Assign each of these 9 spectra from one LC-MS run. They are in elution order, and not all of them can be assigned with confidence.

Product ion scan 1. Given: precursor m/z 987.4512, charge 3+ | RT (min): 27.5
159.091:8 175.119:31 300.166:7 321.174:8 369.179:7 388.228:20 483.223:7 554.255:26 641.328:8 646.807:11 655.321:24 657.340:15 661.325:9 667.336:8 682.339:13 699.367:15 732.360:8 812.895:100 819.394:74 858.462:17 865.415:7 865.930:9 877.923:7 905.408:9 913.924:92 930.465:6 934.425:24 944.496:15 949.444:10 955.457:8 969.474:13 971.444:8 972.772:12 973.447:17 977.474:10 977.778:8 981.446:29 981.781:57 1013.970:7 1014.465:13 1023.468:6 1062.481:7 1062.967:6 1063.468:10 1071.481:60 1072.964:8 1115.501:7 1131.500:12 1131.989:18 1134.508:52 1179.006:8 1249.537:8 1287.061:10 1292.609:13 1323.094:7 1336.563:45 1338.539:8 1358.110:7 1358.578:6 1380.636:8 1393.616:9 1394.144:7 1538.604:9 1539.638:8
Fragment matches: 175.119 is y1 +R, 388.228 is y4 +AAA, 661.325 is y7 +GSE, 732.360 is y8 +A, 819.394 is y9 +S, 934.425 is y10 +D, 1063.468 is y11 +E, 1134.508 is y12 +A, 1249.537 is y13 +D, 1336.563 is y14 +S, 1538.604 is y16 +SD, 1131.500 is y22++, 699.367 is b7, 655.321 is b12++, 812.895 is b15++ +ISD, 913.924 is b17++ +SD, 949.444 is b18++ +A, 1013.970 is b19++ +E, 1071.481 is b20++ +D, 1179.006 is b23++ +SAG, 1287.061 is b25++ +SE, 1358.110 is b27++ +AA, 1393.616 is b28++ +A, 300.166 is y3-NH3, 682.339 is b7-NH3, 1292.609 is b12-NH3, 646.807 is b12-NH3++, 905.408 is b17-NH3++, 1062.481 is b20-H2O++, 1062.967 is b20-NH3++, 981.446 is precursor-H2O+++, 981.781 is precursor-NH3+++, 159.091 is Imm-W, 1014.465 is b19++ isotope
Peptide matches:
1. GGSGQRRPPTWEISDSDAEDSAGSEAAAR: 0.99

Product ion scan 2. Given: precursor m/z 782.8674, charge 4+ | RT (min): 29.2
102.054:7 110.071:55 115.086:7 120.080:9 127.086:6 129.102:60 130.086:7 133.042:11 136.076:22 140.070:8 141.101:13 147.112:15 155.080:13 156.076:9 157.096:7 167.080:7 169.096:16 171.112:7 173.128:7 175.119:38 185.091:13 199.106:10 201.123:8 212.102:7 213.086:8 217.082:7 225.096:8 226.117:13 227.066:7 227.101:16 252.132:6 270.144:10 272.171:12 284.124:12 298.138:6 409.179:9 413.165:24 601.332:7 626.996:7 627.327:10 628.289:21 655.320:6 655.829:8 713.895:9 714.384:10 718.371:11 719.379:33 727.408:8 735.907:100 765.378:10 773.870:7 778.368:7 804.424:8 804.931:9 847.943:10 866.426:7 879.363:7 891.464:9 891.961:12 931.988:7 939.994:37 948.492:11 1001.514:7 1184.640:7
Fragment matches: 175.119 is y1 +R, 948.492 is y8, 601.332 is y10++ +PR, 735.907 is y13++ +PAT, 804.424 is y14++ +H, 847.943 is y15++ +S, 891.464 is y16++ +S, 939.994 is y17++ +P, 626.996 is y17+++, 1184.640 is y10-NH3, 727.408 is y13-NH3++, 213.086 is b2-H2O, 102.054 is a1, 778.368 is precursor-H2O++++, 252.132 is internal PAT-H2O, 270.144 is internal PAT, 409.179 is internal PSSH, 110.071 is Imm-H, 120.080 is Imm-F, 627.327 is y17+++ isotope, 804.931 is y14++ isotope, 891.961 is y16++ isotope
Peptide matches:
1. ETKGSEDSGDEDPSSHPATPRPEFTSVIR: 0.90

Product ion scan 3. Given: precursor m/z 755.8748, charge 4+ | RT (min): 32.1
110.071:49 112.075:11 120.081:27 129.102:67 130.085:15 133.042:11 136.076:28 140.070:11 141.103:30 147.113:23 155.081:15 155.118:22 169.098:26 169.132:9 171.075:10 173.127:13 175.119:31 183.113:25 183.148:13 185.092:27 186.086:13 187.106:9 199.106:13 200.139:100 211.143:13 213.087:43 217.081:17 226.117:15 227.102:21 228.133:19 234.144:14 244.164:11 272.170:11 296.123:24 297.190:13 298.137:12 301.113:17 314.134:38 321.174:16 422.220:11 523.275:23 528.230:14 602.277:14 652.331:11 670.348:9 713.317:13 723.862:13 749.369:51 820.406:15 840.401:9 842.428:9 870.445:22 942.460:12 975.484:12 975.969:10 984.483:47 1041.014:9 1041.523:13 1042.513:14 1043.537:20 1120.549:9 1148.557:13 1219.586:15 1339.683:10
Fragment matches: 147.113 is y1 +K, 234.144 is y2 +S, 321.174 is y3 +S, 422.220 is y4 +T, 523.275 is y5 +T, 749.369 is y7 +PE, 820.406 is y8 +A, 870.445 is y17++, 984.483 is y19++ +PM, 1041.014 is y20++ +L, 228.133 is b2 +NL, 129.102 is y1-H2O, 130.085 is y1-NH3, 975.484 is y19-H2O++, 975.969 is y19-NH3++, 1042.513 is b20-H2O++, 200.139 is a2, 297.190 is a3, 296.123 is internal PDT-H2O, 298.137 is internal APE, 301.113 is internal DGQ, 314.134 is internal PDT, 528.230 is internal PDTVD, 110.071 is Imm-H, 1041.523 is y20++ isotope
Peptide matches:
1. NLPDTVDGQLPMGPHSRASQVAPETTSSK: 0.90

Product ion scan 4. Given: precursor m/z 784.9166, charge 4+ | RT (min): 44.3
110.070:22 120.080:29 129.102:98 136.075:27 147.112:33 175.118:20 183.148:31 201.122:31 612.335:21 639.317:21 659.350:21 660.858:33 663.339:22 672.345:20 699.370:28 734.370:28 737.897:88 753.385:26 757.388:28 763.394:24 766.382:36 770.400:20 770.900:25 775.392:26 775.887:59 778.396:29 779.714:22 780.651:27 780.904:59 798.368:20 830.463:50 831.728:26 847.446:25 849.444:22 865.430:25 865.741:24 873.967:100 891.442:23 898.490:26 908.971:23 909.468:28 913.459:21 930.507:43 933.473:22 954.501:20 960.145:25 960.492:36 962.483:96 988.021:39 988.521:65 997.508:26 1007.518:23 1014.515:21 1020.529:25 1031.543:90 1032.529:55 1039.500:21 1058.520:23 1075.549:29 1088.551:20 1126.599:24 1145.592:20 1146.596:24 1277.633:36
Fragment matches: 147.112 is y1 +K, 1126.599 is y10, 612.335 is y11++ +P, 660.858 is y12++ +P, 737.897 is y14++ +PG, 830.463 is y16++ +GK, 873.967 is y17++ +S, 930.507 is y18++ +I, 988.021 is y19++ +D, 1031.543 is y20++ +S, 1145.592 is y22++ +DI, 734.370 is b6, 847.446 is b7 +I, 962.483 is b8 +D, 1075.549 is b9 +I, 1277.633 is b11 +SD, 639.317 is b11++, 908.971 is b17++, 997.508 is b28+++, 129.102 is y1-H2O, 1058.520 is b9-NH3, 780.651 is precursor-NH3++++, 201.122 is internal IS, 110.070 is Imm-H, 120.080 is Imm-F, 780.904 is precursor-NH3++++ isotope, 909.468 is b17++ isotope, 988.521 is y19++ isotope
Peptide matches:
1. KIFTEDIDISDISGKPGPPPMGFHSPLIK: 0.90

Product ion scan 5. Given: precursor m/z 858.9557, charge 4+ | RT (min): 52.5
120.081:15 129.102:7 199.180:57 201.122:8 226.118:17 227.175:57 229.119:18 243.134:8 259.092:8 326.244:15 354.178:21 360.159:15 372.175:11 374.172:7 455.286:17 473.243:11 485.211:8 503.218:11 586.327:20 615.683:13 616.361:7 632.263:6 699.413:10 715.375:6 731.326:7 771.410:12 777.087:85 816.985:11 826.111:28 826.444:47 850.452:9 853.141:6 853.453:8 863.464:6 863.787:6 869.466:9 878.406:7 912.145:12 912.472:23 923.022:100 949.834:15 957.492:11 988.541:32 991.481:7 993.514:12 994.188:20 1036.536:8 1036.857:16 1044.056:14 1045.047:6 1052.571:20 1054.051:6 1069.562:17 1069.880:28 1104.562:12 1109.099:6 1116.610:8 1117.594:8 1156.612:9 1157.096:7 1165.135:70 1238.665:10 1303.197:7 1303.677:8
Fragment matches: 816.985 is y14++, 923.022 is y16++ +PD, 615.683 is y16+++, 988.541 is y17++ +M, 1052.571 is y18++ +Q, 1116.610 is y19++ +Q, 1165.135 is y20++ +P, 777.087 is y20+++, 1238.665 is y21++ +F, 826.111 is y21+++, 1303.197 is y22++ +E, 912.145 is y23+++ +E, 949.834 is y24+++ +L, 993.514 is y25+++ +M, 1036.536 is y26+++ +E, 1069.562 is y27+++ +V, 227.175 is b2 +LI, 326.244 is b3 +V, 455.286 is b4 +E, 586.327 is b5 +M, 699.413 is b6 +L, 957.492 is b8 +EE, 1104.562 is b9 +F, 129.102 is y1-H2O, 1044.056 is y18-NH3++, 1156.612 is y20-NH3++, 199.180 is a2, 201.122 is internal LS, 226.118 is internal PQ, 229.119 is internal VE, 243.134 is internal LE, 259.092 is internal EE, 354.178 is internal PQQ, 360.159 is internal VEM, 372.175 is internal LEE, 374.172 is internal EML, 473.243 is internal IVEM, 503.218 is internal EMLE, 120.081 is Imm-F, 826.444 is y21+++ isotope, 912.472 is y23+++ isotope
Peptide matches:
1. LIVEMLEEFPQQMPDLLQHKRPELSLGNK: 0.90

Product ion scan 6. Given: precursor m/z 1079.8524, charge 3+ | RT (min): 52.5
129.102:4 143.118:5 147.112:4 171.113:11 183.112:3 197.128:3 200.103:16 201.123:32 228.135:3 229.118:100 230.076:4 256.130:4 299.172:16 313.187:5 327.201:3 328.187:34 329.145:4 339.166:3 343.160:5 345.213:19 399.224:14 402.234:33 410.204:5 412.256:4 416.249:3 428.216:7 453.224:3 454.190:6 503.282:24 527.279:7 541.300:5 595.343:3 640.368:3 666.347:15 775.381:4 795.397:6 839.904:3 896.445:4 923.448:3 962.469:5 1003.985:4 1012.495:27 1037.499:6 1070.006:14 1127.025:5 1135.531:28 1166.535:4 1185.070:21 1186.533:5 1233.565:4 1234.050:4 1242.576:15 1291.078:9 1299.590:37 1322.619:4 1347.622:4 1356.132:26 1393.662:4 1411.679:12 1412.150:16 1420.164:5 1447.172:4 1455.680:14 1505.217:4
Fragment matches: 147.112 is y1 +K, 345.213 is y3 +PT, 402.234 is y4 +G, 503.282 is y5 +T, 666.347 is y6 +Y, 795.397 is y7 +E, 923.448 is y8 +Q, 1037.499 is y9 +N, 1166.535 is y10 +E, 1322.619 is y12 +GV, 1393.662 is y13 +A, 775.381 is y14++ +R, 839.904 is y15++ +E, 896.445 is y16++ +L, 1012.495 is y18++ +TM, 1070.006 is y19++ +D, 1135.531 is y20++ +M, 1185.070 is y21++ +V, 1242.576 is y22++ +D, 1299.590 is y23++ +N, 1356.132 is y24++ +L, 1420.164 is y25++ +Q, 1455.680 is y26++ +A, 1505.217 is y27++ +V, 229.118 is b2 +VE, 328.187 is b3 +V, 399.224 is b4 +A, 527.279 is b5 +Q, 640.368 is b6 +L, 1447.172 is b26++, 129.102 is y1-H2O, 327.201 is y3-H2O, 453.224 is y8-H2O++, 1003.985 is y18-NH3++, 1127.025 is y20-NH3++, 1233.565 is y22-H2O++, 1234.050 is y22-NH3++, 1291.078 is y23-NH3++, 1347.622 is y24-NH3++, 201.123 is a2, 143.118 is internal VA-CO, 171.113 is internal VA, 200.103 is internal AQ, 228.135 is internal LN, 230.076 is internal ND, 256.130 is internal TGP, 299.172 is internal VAQ, 313.187 is internal AQL, 329.145 is internal NDV, 343.160 is internal LND, 412.256 is internal VAQL, 428.216 is internal EVAQ
Peptide matches:
1. VEVAQLNDVMDTMLERAGVENQEYTGPTK: 0.99

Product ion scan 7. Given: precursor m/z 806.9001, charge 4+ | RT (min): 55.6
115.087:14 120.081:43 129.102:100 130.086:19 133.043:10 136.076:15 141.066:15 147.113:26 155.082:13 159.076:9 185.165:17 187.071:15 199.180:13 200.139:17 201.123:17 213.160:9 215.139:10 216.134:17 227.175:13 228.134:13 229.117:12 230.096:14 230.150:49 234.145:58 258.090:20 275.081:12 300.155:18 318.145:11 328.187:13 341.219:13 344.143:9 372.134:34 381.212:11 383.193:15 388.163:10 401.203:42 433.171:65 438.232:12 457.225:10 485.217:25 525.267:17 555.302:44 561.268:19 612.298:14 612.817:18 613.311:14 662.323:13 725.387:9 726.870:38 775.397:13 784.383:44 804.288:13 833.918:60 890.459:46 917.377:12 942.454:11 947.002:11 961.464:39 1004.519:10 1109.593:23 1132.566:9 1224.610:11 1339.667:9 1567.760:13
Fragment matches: 147.113 is y1 +K, 234.145 is y2 +S, 381.212 is y3 +F, 438.232 is y4 +G, 525.267 is y5 +S, 612.298 is y6 +S, 725.387 is y7 +L, 1109.593 is y10 +IRD, 555.302 is y10++, 612.817 is y11++ +D, 726.870 is y13++ +LD, 1567.760 is y14 +D, 784.383 is y14++, 833.918 is y15++ +V, 890.459 is y16++ +L, 947.002 is y17++ +L, 1132.566 is y20++ +PC[+57.0215]N, 187.071 is b2 +AD, 300.155 is b3 +I, 401.203 is b4 +T, 961.464 is b9, 129.102 is y1-H2O, 130.086 is y1-NH3, 216.134 is y2-H2O, 383.193 is b4-H2O, 159.076 is a2, 155.082 is internal PG, 185.165 is internal LV-CO, 199.180 is internal LL-CO, 200.139 is internal NL-CO, 201.123 is internal LS, 213.160 is internal LV, 215.139 is internal IT, 227.175 is internal LL, 228.134 is internal NL, 229.117 is internal DI, 230.096 is internal PC[+57.0215]-CO, 230.150 is internal TK, 258.090 is internal PC[+57.0215], 275.081 is internal C[+57.0215]N, 318.145 is internal PGY, 328.187 is internal LVD, 341.219 is internal NLL, 344.143 is internal DLD, 372.134 is internal PC[+57.0215]N, 388.163 is internal C[+57.0215]NL, 433.171 is internal PGYD, 485.217 is internal PC[+57.0215]NL, 120.081 is Imm-F, 133.043 is Imm-C(cam), 136.076 is Imm-Y
Peptide matches:
1. ADITKPGYDPC[+57.0215]NLLVDLDDIRDLSSGFSK: 0.99

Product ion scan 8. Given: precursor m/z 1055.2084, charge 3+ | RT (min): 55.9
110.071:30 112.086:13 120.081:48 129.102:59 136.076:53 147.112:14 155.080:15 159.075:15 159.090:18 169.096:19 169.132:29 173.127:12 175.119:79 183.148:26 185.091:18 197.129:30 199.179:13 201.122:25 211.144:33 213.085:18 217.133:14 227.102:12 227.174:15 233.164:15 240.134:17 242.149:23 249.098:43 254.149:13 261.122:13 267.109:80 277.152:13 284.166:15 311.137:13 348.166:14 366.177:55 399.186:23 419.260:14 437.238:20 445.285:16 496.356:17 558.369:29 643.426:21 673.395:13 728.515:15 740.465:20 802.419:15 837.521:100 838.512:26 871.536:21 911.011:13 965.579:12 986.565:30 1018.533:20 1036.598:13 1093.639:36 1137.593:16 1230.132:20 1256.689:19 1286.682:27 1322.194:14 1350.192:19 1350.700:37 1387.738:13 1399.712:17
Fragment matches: 175.119 is y1 +R, 1137.593 is y20++, 1350.192 is y25++, 267.109 is b2 +EH, 366.177 is b3 +V, 1256.689 is y11-NH3, 249.098 is b2-H2O, 348.166 is b3-H2O, 240.134 is internal PAA, 254.149 is internal VGP, 110.071 is Imm-H, 112.086 is Imm-R-NH3, 120.081 is Imm-F, 1350.700 is y25++ isotope
Peptide matches:
1. EHVVGPSPSPAAPIC[+57.0215]FFPVVEALC[+57.0215]TLRGR: 0.60

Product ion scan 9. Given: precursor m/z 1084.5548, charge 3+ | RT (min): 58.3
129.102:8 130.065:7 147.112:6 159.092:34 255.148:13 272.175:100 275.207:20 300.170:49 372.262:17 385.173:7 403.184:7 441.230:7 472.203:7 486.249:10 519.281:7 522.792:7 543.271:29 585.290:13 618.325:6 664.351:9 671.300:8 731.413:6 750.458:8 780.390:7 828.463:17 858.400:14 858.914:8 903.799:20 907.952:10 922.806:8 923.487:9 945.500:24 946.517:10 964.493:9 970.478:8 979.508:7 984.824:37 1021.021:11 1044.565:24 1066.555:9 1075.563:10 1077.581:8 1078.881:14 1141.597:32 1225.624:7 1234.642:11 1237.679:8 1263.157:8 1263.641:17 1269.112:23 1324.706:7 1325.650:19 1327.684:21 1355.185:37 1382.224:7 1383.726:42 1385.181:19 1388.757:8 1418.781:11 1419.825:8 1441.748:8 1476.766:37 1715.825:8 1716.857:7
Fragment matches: 147.112 is y1 +K, 275.207 is y2 +K, 519.281 is y4 +ED, 945.500 is y8, 1044.565 is y9 +V, 522.792 is y9++, 1327.684 is y12 +PAD, 664.351 is y12++, 1441.748 is y13 +N, 1715.825 is y15 +NC[+57.0215], 858.400 is y15++, 907.952 is y16++ +V, 964.493 is y17++ +L, 1021.021 is y18++ +L, 1077.581 is y19++ +I, 1141.597 is y21++ +GA, 1234.642 is y22++ +W, 1263.157 is y23++ +G, 1355.185 is y25++ +PS, 922.806 is y26+++ +G, 1476.766 is y27++ +W, 300.170 is b2 +WI, 486.249 is b3 +W, 543.271 is b4 +G, 1324.706 is b12, 129.102 is y1-H2O, 1225.624 is y22-H2O++, 272.175 is a2, 1078.881 is precursor-NH3+++, 159.092 is Imm-W
Peptide matches:
1. WIWGPSGWGAILLVNC[+57.0215]NPADVGQQLEDKK: 0.90

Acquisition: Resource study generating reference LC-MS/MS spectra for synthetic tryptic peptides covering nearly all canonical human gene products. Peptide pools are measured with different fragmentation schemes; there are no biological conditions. Recorded for this sample: run type: standard. Frag. method: HCD. Material: synthetic peptides.